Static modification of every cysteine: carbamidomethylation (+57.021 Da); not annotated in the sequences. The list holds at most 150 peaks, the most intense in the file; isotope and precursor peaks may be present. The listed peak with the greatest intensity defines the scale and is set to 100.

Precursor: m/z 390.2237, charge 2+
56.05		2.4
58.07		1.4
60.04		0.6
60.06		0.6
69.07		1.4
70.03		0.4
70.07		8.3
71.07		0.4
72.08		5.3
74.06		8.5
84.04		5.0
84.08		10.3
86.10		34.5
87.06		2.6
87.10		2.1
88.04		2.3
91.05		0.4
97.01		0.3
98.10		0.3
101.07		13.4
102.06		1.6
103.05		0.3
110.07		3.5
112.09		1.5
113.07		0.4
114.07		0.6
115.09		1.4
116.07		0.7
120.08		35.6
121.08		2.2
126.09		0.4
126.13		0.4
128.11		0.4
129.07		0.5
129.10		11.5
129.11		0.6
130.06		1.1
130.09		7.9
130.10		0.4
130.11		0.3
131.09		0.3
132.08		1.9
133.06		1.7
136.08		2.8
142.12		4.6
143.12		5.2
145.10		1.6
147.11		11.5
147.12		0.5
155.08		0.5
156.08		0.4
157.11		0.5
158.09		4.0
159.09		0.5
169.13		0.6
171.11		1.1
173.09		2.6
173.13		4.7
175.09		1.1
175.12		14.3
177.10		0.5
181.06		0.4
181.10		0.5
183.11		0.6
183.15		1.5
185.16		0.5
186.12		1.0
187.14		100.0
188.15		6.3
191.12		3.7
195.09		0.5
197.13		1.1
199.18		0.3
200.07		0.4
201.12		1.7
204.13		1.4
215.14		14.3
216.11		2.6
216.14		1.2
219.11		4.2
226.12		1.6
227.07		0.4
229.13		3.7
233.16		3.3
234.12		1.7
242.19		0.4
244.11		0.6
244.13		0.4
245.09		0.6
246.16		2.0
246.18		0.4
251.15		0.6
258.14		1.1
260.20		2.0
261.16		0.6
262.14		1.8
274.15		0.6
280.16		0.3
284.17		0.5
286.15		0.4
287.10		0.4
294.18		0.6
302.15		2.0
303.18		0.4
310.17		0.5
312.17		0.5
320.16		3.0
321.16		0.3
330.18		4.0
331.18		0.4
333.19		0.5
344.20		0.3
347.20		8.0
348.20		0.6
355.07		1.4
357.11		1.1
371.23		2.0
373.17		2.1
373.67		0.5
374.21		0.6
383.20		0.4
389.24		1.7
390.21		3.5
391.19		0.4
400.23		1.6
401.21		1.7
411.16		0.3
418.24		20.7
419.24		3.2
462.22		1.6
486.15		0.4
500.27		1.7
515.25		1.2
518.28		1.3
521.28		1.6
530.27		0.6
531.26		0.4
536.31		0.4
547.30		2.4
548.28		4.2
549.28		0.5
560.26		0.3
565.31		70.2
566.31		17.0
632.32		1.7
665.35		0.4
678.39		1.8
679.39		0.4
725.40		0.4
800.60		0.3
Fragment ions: a1 at 74.06, immonium L/I at 86.10, immonium L/I iso1 at 87.10, immonium R-NH3 at 112.09, immonium F at 120.08, immonium F iso1 at 121.08, immonium R at 129.11, int AT-CO at 145.10, int AT-H2O at 155.08, y1-H2O at 157.11, y1-NH3 at 158.09, int AT at 173.09, y1 at 175.12, a2 at 187.14, a2 iso1 at 188.15, int FA-CO at 191.12, b2-H2O at 197.13, b2 at 215.14, b2 iso1 at 216.14, int FA at 219.11, int ATA-H2O at 226.12, y2-NH3 at 229.13, int LF-CO at 233.16, int ATA at 244.13, y2 at 246.16, int LF at 261.16, y5-H2O²⁺ at 274.15, int FAT-H2O at 302.15, int FAT at 320.16, int FAT iso1 at 321.16, y3-NH3 at 330.18, y3-NH3 iso1 at 331.18, b3-H2O at 344.20, y3 at 347.20, y3 iso1 at 348.20, int FATA at 391.19, y4-H2O at 400.23, y4-NH3 at 401.21, y4 at 418.24, y4 iso1 at 419.24, y5-H2O at 547.30, y5-NH3 at 548.28, y5-NH3 iso1 at 549.28, y5 at 565.31, y5 iso1 at 566.31, y6 at 678.39, y6 iso1 at 679.39
Ranking:
1. TLFATAR, probability 99%
Modified residues: none | Elemental formula: C35H58N10O10 | Share of listed intensity explained: 69% | Bonds covered: 6 of 6 | Source protein: Protein BUD31 homolog (MEDL_59786, A0A8S3UZL6) | Organism: Mytilus edulis | Stretches of unproven order: none

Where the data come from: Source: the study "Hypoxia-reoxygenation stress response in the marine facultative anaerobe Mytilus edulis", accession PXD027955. The sample derives from Mytilus edulis. Experimental condition: material: digestive gland mitochondria; extract: phosphoprotein enrichment; treatment: normoxic control. Digestion was done with trypsin. MS used: Q Exactive.